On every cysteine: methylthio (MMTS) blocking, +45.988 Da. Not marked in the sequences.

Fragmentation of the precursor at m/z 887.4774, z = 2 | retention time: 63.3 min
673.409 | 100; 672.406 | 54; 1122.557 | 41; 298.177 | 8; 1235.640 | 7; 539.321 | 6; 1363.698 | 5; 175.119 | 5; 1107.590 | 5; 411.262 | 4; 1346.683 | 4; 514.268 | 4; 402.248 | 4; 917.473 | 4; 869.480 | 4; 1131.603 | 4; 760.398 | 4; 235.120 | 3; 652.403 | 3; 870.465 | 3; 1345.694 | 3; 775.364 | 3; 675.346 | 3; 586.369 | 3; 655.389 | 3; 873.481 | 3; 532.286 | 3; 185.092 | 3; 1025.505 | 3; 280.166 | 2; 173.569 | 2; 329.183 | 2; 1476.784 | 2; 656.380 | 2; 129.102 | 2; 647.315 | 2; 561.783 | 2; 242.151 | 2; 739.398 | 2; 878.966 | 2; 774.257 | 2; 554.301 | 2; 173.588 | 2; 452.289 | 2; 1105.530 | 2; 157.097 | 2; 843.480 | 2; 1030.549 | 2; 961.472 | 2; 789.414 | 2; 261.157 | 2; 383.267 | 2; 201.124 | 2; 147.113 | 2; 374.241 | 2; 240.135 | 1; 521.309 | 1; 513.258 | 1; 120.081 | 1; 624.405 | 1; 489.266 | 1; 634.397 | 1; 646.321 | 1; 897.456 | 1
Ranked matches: {"SPLLQLPHIEEDNLR": "99%"}
Mods: none; Formula: C78H128N22O25; Precursor error: -1.0 ppm; Intensity explained: 33%; Backbone bonds with an ion: 10 of 14; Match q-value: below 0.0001; Species: Mus musculus; Neutral mass: 1772.940 Da; Order taken from the database: S1-P2, H8-I9, E11-D12, N13-L14
Assigned peaks:
175.12  y_1 +R
402.25  y_3 +NL
646.32  y_5 +ED
775.36  y_6 +E
1025.51  y_8 +HI
513.26  y_8²⁺
1122.56  y_9 +P
561.78  y_9²⁺
1235.64  y_10 +L
1363.70  y_11 +Q
1476.78  y_12 +L
185.09  b_2 +SP
298.18  b_3 +L
411.26  b_4 +L
539.32  b_5 +Q
652.40  b_6 +L
1105.53  y_9-NH3
1345.69  y_11-H2O
1346.68  y_11-NH3
280.17  b_3-H2O
521.31  b_5-H2O
634.40  b_6-H2O
157.10  a_2
383.27  a_4
878.97  precursor-NH3²⁺
452.29  int. PLLQ

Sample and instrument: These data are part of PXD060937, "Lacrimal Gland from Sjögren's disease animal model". The biological source of the sample is Mus musculus. Proteins were cut into peptides with trypsin. Peptides were fragmented with HCD and the spectra were recorded on Orbitrap Fusion ETD.